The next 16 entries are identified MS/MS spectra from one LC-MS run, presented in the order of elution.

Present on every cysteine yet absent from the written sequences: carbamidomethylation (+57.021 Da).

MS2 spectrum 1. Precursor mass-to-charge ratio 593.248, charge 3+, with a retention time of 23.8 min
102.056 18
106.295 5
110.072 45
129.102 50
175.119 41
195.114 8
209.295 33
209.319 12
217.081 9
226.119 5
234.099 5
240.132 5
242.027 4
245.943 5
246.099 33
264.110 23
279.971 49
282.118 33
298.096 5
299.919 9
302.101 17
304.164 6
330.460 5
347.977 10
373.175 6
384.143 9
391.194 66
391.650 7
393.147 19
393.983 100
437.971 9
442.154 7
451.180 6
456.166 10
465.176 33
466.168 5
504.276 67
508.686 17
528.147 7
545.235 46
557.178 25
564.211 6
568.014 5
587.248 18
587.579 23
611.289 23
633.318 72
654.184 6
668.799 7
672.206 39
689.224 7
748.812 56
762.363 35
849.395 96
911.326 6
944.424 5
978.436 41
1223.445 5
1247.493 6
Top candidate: GSHCDDKESEELSER
How sure: very high, 99%
Monoisotopic mass: 1776.7221 Da
Order taken from the database: G1-H3
Assignments: 102.056 imm(E), 110.072 imm(H), 175.119 y1, 217.081 internal ES, 264.110 b3-H2O, 282.118 b3, 298.096 internal HC, 304.164 y2, 373.175 y6-NH3++, 391.194 y3, 391.650 b7-H2O++, 442.154 b4, 456.166 b8-H2O++, 465.176 b8++, 504.276 y4, 508.686 b9++, 528.147 internal HCDD, 557.178 b5, 564.211 b10-H2O++, 587.248 parent-H2O+++, 587.579 parent-NH3+++, 611.289 y10++, 633.318 y5, 654.184 b6-H2O, 668.799 y11++, 672.206 b6, 748.812 y12++, 762.363 y6, 849.395 y7, 911.326 b8-H2O, 978.436 y8

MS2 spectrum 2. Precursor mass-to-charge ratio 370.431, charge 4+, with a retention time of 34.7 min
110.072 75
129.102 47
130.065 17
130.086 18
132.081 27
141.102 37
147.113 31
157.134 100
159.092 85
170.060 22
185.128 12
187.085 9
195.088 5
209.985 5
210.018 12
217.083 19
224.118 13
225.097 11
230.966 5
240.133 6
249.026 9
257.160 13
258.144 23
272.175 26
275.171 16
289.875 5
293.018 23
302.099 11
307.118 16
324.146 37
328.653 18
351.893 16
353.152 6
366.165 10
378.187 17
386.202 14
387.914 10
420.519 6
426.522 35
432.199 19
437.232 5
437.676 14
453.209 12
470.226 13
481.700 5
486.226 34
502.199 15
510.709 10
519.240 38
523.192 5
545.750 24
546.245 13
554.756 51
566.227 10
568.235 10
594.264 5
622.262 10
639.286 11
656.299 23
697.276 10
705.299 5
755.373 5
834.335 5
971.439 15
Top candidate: ALWHSEVHDEQK
How sure: very high, 99%
Monoisotopic mass: 1477.6950 Da
Order taken from the database: A1-L2, S5-E6, D9-E10
Assignments: 110.072 imm(H), 129.102 y1-H2O, 130.086 y1-NH3, 147.113 y1, 157.134 a2, 159.092 imm(W), 185.128 b2, 217.083 internal SE, 225.097 internal HS, 257.160 y2-H2O, 258.144 y2-NH3, 275.171 y2, 324.146 internal WH, 328.653 y5++, 378.187 y6++, 386.202 y3-H2O, 432.199 y10+++, 437.232 internal LWH, 453.209 internal HSEV, 486.226 y8++, 519.240 y4, 545.750 y9-H2O++, 546.245 y9-NH3++, 554.756 y9++, 656.299 y5, 755.373 y6, 971.439 y8

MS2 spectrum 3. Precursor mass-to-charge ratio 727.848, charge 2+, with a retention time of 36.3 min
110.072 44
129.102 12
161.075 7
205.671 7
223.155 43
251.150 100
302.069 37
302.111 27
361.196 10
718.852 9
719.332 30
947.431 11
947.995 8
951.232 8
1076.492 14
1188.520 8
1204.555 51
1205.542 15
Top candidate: HLQEIDNDESVR
How sure: high, 90%
Monoisotopic mass: 1453.6797 Da
Order taken from the database: H1-L2, I5-D6, N7-R12
Assignments: 110.072 imm(H), 223.155 a2, 251.150 b2, 361.196 b3-H2O, 718.852 parent-H2O++, 719.332 y6, 947.431 y8, 1076.492 y9, 1204.555 y10

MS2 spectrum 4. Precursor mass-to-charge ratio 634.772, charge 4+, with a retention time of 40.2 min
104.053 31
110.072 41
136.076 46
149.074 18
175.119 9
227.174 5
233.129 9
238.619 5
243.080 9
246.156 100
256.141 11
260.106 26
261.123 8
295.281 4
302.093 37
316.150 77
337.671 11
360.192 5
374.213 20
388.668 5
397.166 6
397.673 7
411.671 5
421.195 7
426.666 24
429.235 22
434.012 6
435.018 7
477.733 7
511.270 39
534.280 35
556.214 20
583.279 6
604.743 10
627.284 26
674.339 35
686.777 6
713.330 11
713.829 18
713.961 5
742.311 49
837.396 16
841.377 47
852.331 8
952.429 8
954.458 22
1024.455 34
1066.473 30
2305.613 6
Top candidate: MQHSNSHSSDPYVNDYYHQAR
How sure: very high, 99%
Monoisotopic mass: 2535.0622 Da
Order taken from the database: M1-Q2, S4-H7, S8-D10
Assignments: 104.053 imm(M), 110.072 imm(H), 136.076 imm(Y), 175.119 y1, 233.129 internal PY-CO, 243.080 b2-NH3, 246.156 y2, 256.141 y4++, 260.106 b2, 261.123 internal PY, 337.671 y5++, 360.192 internal PYV, 374.213 y3, 397.166 b3, 411.671 b7++, 511.270 y4, 556.214 b10++, 583.279 y9++, 604.743 b11++, 674.339 y5, 713.330 y11++, 713.829 y11++ iso1, 837.396 y6, 952.429 y7, 1066.473 y8
Probable co-eluting peptide: SDILVDHEDAR, 2+, precursor 635.31. Ions: 316.150 b3, 429.235 b4, 627.284 y5, 742.311 y6, 841.377 y7, 954.458 y8, 1024.455 b9

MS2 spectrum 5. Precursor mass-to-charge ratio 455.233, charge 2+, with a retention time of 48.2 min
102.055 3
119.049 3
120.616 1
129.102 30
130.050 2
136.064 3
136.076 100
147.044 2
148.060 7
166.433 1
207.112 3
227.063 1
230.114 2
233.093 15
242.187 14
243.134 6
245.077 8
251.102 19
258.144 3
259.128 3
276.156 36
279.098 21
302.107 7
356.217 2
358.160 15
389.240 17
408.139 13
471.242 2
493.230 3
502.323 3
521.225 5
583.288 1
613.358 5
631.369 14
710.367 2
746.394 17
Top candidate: YDELLEK
How sure: very high, 99%
Monoisotopic mass: 908.4491 Da
Order taken from the database: E6-K7
Assignments: 102.055 imm(E), 129.102 y1-H2O, 136.076 imm(Y), 243.134 internal EL, 245.077 internal DE, 251.102 a2, 258.144 y2-H2O, 259.128 y2-NH3, 276.156 y2, 279.098 b2, 356.217 internal ELL, 358.160 internal DEL, 389.240 y3, 408.139 b3, 471.242 internal DELL, 493.230 a4, 502.323 y4, 521.225 b4, 613.358 y5-H2O, 631.369 y5, 746.394 y6

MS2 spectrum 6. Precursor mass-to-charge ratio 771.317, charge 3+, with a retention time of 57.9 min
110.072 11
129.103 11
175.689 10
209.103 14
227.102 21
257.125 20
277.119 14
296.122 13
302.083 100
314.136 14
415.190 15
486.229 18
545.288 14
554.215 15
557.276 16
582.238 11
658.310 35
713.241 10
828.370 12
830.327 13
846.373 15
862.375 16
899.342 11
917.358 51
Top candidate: HASEEYVSPESSM[Oxidation]GM[Oxidation]TAASAHT
How sure: high, 90%
Monoisotopic mass: 2310.9369 Da
Order taken from the database: H1-A2, S3-E5, Y6-M13, G14-M15, S19-A20, H21-T22
Assignments: 110.072 imm(H), 209.103 b2, 257.125 y2, 296.122 internal SPE-H2O, 314.136 internal SPE, 415.190 y4, 486.229 y5, 554.215 b5, 557.276 y6, 658.310 y7, 862.375 y9

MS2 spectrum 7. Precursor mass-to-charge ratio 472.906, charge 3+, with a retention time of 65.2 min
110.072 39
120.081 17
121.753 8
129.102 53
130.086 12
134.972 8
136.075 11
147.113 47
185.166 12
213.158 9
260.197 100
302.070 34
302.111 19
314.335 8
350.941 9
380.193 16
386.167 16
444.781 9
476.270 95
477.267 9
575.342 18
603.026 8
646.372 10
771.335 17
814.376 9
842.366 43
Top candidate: LEHFEDAVTDLK
How sure: very high, 99%
Monoisotopic mass: 1415.6933 Da
Order taken from the database: L1-H3, F4-D6, T9-D10
Assignments: 110.072 imm(H), 120.081 imm(F), 129.102 y1-H2O, 130.086 y1-NH3, 147.113 y1, 260.197 y2, 380.193 b3, 386.167 b6++, 476.270 y4, 575.342 y5, 646.372 y6, 771.335 b6, 814.376 a7, 842.366 b7

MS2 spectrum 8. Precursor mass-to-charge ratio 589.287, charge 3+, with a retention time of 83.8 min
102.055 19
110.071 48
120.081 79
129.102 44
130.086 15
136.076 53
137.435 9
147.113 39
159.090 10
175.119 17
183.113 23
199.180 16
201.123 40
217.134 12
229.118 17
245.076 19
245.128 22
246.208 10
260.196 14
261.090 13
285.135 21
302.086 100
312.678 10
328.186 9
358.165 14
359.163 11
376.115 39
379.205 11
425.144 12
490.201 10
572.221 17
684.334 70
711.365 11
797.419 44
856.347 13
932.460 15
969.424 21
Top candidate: FHPTDEEIITCYLK
How sure: high, 90%
Monoisotopic mass: 1764.8393 Da
Order taken from the database: F1-H2, P3-E7, T10-Y12
Assignments: 102.055 imm(E), 110.071 imm(H), 120.081 imm(F), 129.102 y1-H2O, 130.086 y1-NH3, 136.076 imm(Y), 147.113 y1, 245.076 internal DE, 260.196 y2, 285.135 b2, 572.221 internal PTDEE, 684.334 y5, 797.419 y6, 856.347 b7, 969.424 b8

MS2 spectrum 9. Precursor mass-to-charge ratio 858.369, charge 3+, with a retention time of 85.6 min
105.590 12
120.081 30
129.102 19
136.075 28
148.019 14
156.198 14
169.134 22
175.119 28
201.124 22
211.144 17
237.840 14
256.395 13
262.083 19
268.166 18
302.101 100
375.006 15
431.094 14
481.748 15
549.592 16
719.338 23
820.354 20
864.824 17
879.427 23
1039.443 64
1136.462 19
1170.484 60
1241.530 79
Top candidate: NM[Oxidation]SKDDISNDPVAMCDFEEAIR
How sure: high, 90%
Monoisotopic mass: 2572.0880 Da
Order taken from the database: N1-M2, S3-I7, S8-D10, P11-V12, D16-I21
Assignments: 120.081 imm(F), 175.119 y1, 201.124 internal IS, 262.083 b2, 268.166 internal PVA, 719.338 y12++, 820.354 b7, 879.427 y7, 1039.443 y8, 1136.462 b10, 1170.484 y9, 1241.530 y10

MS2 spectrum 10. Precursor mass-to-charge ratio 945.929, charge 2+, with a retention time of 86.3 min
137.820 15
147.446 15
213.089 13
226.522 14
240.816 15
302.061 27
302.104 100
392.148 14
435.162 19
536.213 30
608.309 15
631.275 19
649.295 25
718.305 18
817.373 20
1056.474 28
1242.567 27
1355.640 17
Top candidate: [Gln->pyro-Glu]-QGEHTLSVGFEDFENAK
How sure: high, 90%
Monoisotopic mass: 1889.8432 Da
Order taken from the database: Q1-H4, S7-V8, G9-D12, F13-K17
Assignments: 392.148 internal FED, 435.162 b4, 536.213 b5, 608.309 y5, 631.275 b6-H2O, 649.295 b6, 718.305 b7-H2O, 817.373 b8-H2O, 1056.474 y9, 1242.567 y11, 1355.640 y12

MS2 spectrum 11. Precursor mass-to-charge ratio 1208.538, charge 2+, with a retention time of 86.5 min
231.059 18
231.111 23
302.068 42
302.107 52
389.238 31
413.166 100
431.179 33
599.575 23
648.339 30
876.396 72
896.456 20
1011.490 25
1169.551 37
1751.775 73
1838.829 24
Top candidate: DDVTFSPNDQQSADTFMQLEK
How sure: high, 90%
Monoisotopic mass: 2415.0536 Da
Order taken from the database: V3-T4, P7-Q11, S12-A13, T15-F16, M17-Q18, L19-K21
Assignments: 231.059 b2, 389.238 y3, 413.166 b4-H2O, 431.179 b4, 648.339 y5, 876.396 y15++, 896.456 y7, 1011.490 y8, 1169.551 y10, 1751.775 y15, 1838.829 y16

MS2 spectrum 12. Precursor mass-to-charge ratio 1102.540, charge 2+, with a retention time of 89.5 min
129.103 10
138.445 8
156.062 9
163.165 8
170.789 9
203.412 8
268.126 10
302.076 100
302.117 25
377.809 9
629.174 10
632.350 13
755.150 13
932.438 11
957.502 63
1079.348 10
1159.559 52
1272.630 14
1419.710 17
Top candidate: VGIEGAEEFLSDPNNGVTEVK
How sure: high, 90%
Monoisotopic mass: 2203.0645 Da
Order taken from the database: V1-E8, S11-D12, P13-N15, G16-K21
Assignments: 129.103 a2, 632.350 y6, 932.438 b9, 957.502 y9, 1159.559 y11, 1272.630 y12, 1419.710 y13

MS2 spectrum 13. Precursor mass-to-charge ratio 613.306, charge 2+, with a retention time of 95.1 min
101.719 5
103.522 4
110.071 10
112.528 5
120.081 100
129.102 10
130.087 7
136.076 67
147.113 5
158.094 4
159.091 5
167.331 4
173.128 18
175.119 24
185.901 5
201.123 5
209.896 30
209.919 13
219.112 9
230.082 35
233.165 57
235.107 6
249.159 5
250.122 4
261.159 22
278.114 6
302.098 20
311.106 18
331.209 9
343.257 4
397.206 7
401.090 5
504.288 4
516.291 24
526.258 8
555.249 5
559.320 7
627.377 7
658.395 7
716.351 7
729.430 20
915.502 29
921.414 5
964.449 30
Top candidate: YM[Oxidation]WAVLDGVR
How sure: very high, 99%
Monoisotopic mass: 1224.5961 Da
Order taken from the database: Y1-M2, L6-D7, G8-V9
Assignments: 136.076 imm(Y), 158.094 y1-NH3, 159.091 imm(W), 175.119 y1, 311.106 b2, 331.209 y3, 559.320 y5, 658.395 y6, 729.430 y7, 915.502 y8

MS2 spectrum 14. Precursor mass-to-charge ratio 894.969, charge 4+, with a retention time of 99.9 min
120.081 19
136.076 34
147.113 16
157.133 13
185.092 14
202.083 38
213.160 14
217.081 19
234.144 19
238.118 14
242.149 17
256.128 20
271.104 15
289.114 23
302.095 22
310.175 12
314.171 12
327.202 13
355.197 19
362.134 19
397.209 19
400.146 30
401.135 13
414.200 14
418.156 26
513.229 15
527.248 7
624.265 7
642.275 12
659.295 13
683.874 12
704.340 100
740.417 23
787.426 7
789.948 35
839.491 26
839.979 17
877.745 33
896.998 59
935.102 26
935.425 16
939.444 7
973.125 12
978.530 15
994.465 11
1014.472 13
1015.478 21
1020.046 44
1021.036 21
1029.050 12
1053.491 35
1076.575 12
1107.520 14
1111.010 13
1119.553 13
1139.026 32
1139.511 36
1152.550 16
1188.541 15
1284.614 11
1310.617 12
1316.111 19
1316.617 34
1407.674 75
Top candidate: VLSSVFEKHPELIVVDYTIPSAVNDNAELYSK
How sure: very high, 99%
Monoisotopic mass: 3575.8399 Da
Order taken from the database: V1-L2, S3-L12, S21-A22, D25-L29
Assignments: 120.081 imm(F), 136.076 imm(Y), 147.113 y1, 185.092 internal PS, 213.160 b2, 234.144 y2, 238.118 internal PSA-H2O, 256.128 internal PSA, 314.171 internal VVD, 355.197 internal PSAV, 397.209 y3, 527.248 y9++, 683.874 b12++, 704.340 y13++, 740.417 b13++, 789.948 b14++, 839.491 b15++, 896.998 b16++, 939.444 y8, 978.530 b17++, 1020.046 b18-H2O++, 1029.050 b18++, 1053.491 y9, 1152.550 y10, 1310.617 y12, 1407.674 y13

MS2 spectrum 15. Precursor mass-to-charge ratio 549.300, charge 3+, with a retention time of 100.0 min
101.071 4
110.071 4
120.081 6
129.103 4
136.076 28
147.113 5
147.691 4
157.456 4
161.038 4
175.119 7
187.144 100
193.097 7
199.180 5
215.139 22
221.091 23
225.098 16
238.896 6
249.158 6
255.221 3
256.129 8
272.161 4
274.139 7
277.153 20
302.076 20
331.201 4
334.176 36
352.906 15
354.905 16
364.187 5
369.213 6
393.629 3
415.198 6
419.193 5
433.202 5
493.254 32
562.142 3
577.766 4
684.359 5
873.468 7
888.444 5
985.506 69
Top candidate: TLGYLIPGFMHLQR
How sure: high, 90%
Monoisotopic mass: 1644.8810 Da
Order taken from the database: T1-L2, Y4-I6, G8-F9, M10-Q13
Assignments: 101.071 imm(Q), 110.071 imm(H), 120.081 imm(F), 136.076 imm(Y), 175.119 y1, 187.144 a2, 193.097 internal GY-CO, 215.139 b2, 221.091 internal GY, 249.158 internal YL-CO, 272.161 b3, 277.153 internal YL, 334.176 internal LGY, 493.254 y8++, 684.359 y5, 888.444 y7, 985.506 y8

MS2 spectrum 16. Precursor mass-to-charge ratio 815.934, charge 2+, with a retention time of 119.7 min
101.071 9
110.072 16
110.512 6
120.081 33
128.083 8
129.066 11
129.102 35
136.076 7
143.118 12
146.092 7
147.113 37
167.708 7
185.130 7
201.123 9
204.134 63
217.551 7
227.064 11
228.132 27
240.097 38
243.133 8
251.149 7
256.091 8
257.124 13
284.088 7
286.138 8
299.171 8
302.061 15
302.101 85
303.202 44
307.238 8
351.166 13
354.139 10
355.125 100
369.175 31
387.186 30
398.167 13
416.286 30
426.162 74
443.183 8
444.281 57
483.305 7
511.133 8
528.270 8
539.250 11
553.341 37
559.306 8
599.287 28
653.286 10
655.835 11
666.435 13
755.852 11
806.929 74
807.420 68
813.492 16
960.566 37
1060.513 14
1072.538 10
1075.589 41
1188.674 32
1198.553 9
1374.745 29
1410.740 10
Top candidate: QQDALDFFLHLVGK
How sure: very high, 99%
Monoisotopic mass: 1629.8515 Da
Order taken from the database: D3-A4
Assignments: 101.071 a1, 110.072 imm(H), 120.081 imm(F), 129.102 y1-H2O, 147.113 y1, 204.134 y2, 240.097 b2-NH3, 251.149 internal LH, 257.124 b2, 303.202 y3, 354.139 b3-H2O, 355.125 b3-NH3, 416.286 y4, 426.162 b4-NH3, 443.183 b4, 539.250 b5-NH3, 553.341 y5, 599.287 b10-H2O++, 653.286 b6-H2O, 655.835 b11-H2O++, 666.435 y6, 806.929 parent-H2O++, 807.420 parent-NH3++, 813.492 y7, 960.566 y8, 1060.513 b9-H2O, 1075.589 y9, 1188.674 y10, 1198.553 b10-NH3, 1374.745 y12

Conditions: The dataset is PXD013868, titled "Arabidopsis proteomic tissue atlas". Organism(s): Arabidopsis thaliana. The sample: strain: Columbia-0; genotype: wild type. The proteins were cleaved with trypsin. Instrument used: Q Exactive HF. Fragmentation used: HCD.